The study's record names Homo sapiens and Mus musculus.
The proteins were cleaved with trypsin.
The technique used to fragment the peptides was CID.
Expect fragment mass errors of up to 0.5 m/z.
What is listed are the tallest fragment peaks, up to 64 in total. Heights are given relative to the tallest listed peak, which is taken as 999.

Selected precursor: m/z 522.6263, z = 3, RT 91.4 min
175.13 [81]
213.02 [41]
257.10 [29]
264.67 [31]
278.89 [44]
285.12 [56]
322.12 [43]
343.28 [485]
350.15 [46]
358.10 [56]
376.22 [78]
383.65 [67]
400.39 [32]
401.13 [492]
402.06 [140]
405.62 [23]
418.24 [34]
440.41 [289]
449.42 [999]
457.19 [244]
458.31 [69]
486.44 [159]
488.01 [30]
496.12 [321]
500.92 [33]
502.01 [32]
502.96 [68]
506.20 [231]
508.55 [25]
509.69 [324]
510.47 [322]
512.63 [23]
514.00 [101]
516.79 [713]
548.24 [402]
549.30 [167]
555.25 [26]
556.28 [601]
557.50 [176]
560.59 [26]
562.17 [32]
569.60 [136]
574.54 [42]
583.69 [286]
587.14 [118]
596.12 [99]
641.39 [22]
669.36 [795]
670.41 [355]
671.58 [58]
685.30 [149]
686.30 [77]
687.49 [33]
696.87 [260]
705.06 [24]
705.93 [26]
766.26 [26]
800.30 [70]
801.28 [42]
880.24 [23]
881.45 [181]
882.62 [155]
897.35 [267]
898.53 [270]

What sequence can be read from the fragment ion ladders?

Precursor at m/z 522.6263 and 3+, hence neutral mass 1564.857 Da.

The y ions, taken from the C-terminus, build up from water plus a proton (19.018):
y1 175.13: +156.11 = R
y3 401.13: +226.00 = a gap consistent with E + P, or L/I + L/I
y4 548.24: +147.11 = F
y5 685.30: +137.06 = H
y6 800.30: +115.00 = D
y7 897.35: +97.05 = P
MH+ - last y ion: 668.51 = a gap, left open

b ions, from the N-terminus, starting at a proton (1.007):
b1 358.10: +357.09 = Q with the terminal +229.16
b2 457.19: +99.09 = V
b3 556.28: +99.09 = V
b4 669.36: +113.08 = L/I
b6 881.45: +212.09 = a gap consistent with D + P, or L/I + V

Sequence with mass gaps: (tmt)-QVVLPDHF{226.00}R. Leu and Ile weigh the same, so both are written L.

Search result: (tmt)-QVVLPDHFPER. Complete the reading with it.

226.00 Da is PE, whose residues add up to 226.095.
Total: 1564.856 Da calculated, 1564.857 Da from the precursor.

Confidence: 99%
Peak assignments: 449.42 (y7(2+)), 669.36 (b4), 516.79 (prec-H2O(3+)), 556.28 (b3), 401.13 (y3), 343.28 (y5(2+)), 548.24 (y4), 670.41 (b4 13C), 509.69 (b7(2+)), 583.69 (b8(2+)), 897.35 (y7), 696.87 (b10(2+)), 457.19 (b2), 506.20 (y8(2+)), 881.45 (b6), 549.30 (y4 13C), 685.30 (y5), 402.06 (y3 13C), 175.13 (y1), 686.30 (y5 13C), 800.30 (y6), 458.31 (b2 13C), 383.65 (b5(2+)), 358.10 (b1), 801.28 (y6 13C), 555.25 (y9(2+)), 641.39 (a4)